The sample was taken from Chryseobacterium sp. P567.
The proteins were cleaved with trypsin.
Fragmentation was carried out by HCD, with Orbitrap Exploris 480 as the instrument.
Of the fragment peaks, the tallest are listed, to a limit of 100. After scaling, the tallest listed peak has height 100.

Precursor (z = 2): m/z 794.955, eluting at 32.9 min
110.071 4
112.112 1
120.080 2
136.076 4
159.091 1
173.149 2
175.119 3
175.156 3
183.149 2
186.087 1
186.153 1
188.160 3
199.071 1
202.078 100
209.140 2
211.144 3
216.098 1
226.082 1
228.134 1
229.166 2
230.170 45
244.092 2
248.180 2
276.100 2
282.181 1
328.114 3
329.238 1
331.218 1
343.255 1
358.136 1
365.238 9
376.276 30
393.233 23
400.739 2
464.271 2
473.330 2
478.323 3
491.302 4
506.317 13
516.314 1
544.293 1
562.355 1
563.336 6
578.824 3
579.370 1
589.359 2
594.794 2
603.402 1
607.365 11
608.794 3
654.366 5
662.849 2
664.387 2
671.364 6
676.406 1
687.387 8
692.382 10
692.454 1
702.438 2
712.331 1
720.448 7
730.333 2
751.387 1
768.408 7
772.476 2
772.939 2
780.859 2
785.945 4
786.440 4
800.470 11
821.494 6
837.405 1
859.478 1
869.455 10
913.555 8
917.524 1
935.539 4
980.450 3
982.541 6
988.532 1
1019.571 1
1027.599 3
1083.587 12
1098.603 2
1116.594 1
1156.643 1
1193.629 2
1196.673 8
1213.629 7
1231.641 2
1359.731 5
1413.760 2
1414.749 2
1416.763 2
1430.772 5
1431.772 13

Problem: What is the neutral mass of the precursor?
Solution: The value is 1587.895 Da, the product of (m/z − 1.00728) and 2.

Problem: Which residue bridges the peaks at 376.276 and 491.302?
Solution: A gap of 115.026 fits aspartate (D), residue mass 115.027.

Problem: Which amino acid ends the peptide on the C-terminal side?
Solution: Lysine [K].

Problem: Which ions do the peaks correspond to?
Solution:
- 376.276: y1
- 491.302: y2
- 654.366: y3
- 768.408: y4
- 869.455: y5
- 982.541: y6
- 1083.587: y7
- 1196.673: y8
- 393.233: b1
- 506.317: b2
- 607.365: b3
- 720.448: b4
- 821.494: b5
- 935.539: b6
- 1098.603: b7
- 1213.629: b8
- 751.387: y4-17
- 589.359: b3-18
- 702.438: b4-18
- 917.524: b6-18
- 365.238: a1
- 478.323: a2
- 579.370: a3
- 692.454: a4
- 785.945: prec-18^2
- 786.440: prec-17^2
- 136.076: Y immonium
- 230.170: tag ion

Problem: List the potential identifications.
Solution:
* [TMT6plex]-YITLTNYDK[TMT6plex], 99%

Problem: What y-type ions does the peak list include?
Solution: y1, y2, y3, y4, y5, y6, y7 and y8.

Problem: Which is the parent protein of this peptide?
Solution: 2,3-bisphosphoglycerate-independent phosphoglycerate mutase (gpmI, A0AAD0YTF1, Chryseobacterium indologenes), residues 292 to 300.

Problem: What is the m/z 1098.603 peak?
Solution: The peak at m/z 1098.603 is the ion b7, which here means the first 7 residues (YITLTNY), charge 1+.

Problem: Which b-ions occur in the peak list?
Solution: b1, b2, b3, b4, b5, b6, b7 and b8.